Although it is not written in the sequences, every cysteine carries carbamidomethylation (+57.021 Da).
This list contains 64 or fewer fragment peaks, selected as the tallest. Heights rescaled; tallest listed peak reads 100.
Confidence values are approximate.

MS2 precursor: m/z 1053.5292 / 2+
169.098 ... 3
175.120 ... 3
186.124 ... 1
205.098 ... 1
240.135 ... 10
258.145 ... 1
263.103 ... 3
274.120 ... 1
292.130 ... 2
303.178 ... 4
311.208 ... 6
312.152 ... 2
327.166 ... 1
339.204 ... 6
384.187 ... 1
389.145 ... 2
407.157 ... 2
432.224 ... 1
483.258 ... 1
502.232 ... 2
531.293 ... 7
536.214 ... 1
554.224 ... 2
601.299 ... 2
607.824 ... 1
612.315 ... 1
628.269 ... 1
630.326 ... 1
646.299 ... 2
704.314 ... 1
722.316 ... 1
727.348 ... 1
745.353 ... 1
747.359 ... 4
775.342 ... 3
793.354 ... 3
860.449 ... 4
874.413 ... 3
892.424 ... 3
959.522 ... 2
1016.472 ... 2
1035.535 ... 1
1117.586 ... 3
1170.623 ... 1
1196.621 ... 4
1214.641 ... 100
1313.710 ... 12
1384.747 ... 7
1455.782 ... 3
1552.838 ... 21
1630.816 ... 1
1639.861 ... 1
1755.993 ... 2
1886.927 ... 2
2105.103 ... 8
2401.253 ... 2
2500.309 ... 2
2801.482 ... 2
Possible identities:
* FDFGSPAAVPGTVLTDVEQR: 99%
Chemical formula: C94H144N24O31 | Calculated mass: 2105.0429 Da | Precursor mass error: +0.4 ppm | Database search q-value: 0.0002 | Protein match: Alanine--tRNA ligase (alaS2, A0ABY3ZA84) | Organism: Streptomyces rimosus
Assigned peaks: 1214.641 y11 | 1552.838 y15 | 1313.710 y12 | 240.135 internal PAA | 1384.747 y13 | 531.293 y4 | 339.204 internal PAAV | 1196.621 y11-H2O | 860.449 y7 | 747.359 y6 | 303.178 y2 | 793.354 b8 | 169.098 internal PA | 175.120 y1 | 775.342 b8-H2O | 1117.586 y10 | 874.413 b9-H2O | 1455.782 y14 | 892.424 b9 | 263.103 b2 | 554.224 b5 | 407.157 internal DFGS | 292.130 internal FGS | 959.522 y8 | 536.214 b5-H2O | 607.824 y11²⁺ | 258.145 internal GTV | 432.224 y3 | 722.316 b7 | 327.166 internal SPAA | 274.120 internal FGS-H2O | 1639.861 y16 | 205.098 internal FG

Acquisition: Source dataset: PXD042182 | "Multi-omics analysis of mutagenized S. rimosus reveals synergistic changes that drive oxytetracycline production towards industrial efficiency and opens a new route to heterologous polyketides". The biological source of the sample is Streptomyces rimosus subsp. rimosus. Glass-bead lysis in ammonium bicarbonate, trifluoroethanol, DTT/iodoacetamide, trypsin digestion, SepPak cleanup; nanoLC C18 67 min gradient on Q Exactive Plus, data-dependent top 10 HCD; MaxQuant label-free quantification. Sample details: material: cells. Proteins were cut into peptides with trypsin. Fragment m/z values are singly charged equivalents where a charge could be assigned, and as recorded otherwise.